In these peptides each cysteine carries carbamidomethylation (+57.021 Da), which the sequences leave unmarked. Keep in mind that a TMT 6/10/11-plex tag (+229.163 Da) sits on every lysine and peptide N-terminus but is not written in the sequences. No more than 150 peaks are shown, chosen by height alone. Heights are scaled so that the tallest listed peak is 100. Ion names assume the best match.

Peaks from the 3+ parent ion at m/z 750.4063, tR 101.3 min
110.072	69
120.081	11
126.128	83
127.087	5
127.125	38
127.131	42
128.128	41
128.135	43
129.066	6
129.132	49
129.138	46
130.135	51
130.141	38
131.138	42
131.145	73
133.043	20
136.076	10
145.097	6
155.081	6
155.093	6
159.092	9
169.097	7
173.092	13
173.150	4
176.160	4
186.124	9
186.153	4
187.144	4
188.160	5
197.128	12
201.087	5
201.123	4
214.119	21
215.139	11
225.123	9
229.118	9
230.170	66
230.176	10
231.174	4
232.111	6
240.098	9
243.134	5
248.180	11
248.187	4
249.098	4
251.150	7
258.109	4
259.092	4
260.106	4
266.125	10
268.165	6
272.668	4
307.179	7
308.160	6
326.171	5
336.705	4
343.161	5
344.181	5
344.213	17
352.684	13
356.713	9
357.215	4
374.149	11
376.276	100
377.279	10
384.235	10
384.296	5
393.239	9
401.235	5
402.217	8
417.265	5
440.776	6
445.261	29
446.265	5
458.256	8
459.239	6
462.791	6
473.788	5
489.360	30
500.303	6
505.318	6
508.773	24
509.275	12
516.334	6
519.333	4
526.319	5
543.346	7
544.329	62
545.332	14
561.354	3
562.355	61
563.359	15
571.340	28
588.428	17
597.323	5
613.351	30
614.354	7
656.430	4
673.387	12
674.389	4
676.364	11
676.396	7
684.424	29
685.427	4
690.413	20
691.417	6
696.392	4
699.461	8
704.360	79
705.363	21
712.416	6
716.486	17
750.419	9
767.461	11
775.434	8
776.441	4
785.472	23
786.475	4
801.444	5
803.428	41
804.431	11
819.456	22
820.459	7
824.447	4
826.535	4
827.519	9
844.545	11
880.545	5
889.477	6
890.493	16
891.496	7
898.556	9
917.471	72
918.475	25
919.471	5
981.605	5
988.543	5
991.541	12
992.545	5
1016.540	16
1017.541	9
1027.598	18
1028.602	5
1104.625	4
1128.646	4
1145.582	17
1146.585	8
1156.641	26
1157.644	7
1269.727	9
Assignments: reporter (126.128), reporter (127.125), reporter (127.131), reporter (128.128), reporter (128.135), reporter (129.132), reporter (129.138), reporter (130.135), reporter (130.141), reporter (131.138), reporter (131.145), imm. C(cam) (133.043), internal-TA-CO (145.097), internal-TA-H2O (155.081), imm. W (159.092), internal-TA (173.092), internal-VN-CO (186.124), internal-LT-CO (187.144), internal-LT-H2O (197.128), internal-AE (201.087), internal-TV (201.123), internal-VN (214.119), internal-LT (215.139), internal-EL-H2O (225.123), internal-VE (229.118), whole tag (230.170), whole tag 13C (231.174), internal-VC-CO (232.111), internal-EQ-H2O (240.098), internal-EL (243.134), internal-EQ (258.109), internal-VC (260.106), internal-ELT-H2O (326.171), internal-NVE (343.161), internal-ELT (344.181), b1 (344.213), internal-CVN (374.149), y1 (376.276), y1 13C (377.279), a2 (417.265), b2 (445.261), b2 13C (446.265), a3 (516.334), b3-H2O (526.319), b3 (544.329), b3 13C (545.332), y2 (562.355), y2 13C (563.359), y3-NH3 (673.387), y3-NH3 13C (674.389), a4 (676.364), y3 (690.413), y3 13C (691.417), b4 (704.360), b4 13C (705.363), a5 (775.434), a5 13C (776.441), y4-H2O (801.444), b5 (803.428), b5 13C (804.431), y4 (819.456), y4 13C (820.459), a6 (889.477), y5 (890.493), y5 13C (891.496), b6 (917.471), b6 13C (918.475), b6 13C2 (919.471), a7 (988.543), y6 (991.541), y6 13C (992.545), b7 (1016.540), b7 13C (1017.541), y7 (1104.625), b8 (1145.582), b8 13C (1146.585)
First choice: NTVCVNVELTAEQWK (99%)
PTMs: only the fixed ones | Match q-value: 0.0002 | Order not shown by the fragments: none

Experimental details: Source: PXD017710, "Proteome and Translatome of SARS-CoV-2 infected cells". Organism of origin: Homo sapiens. Recorded for this sample: run type: fraction series; material: cells; fraction: 5. Enzymatic digestion was performed using trypsin. MS instrument: Q Exactive HF | fragmentation: HCD.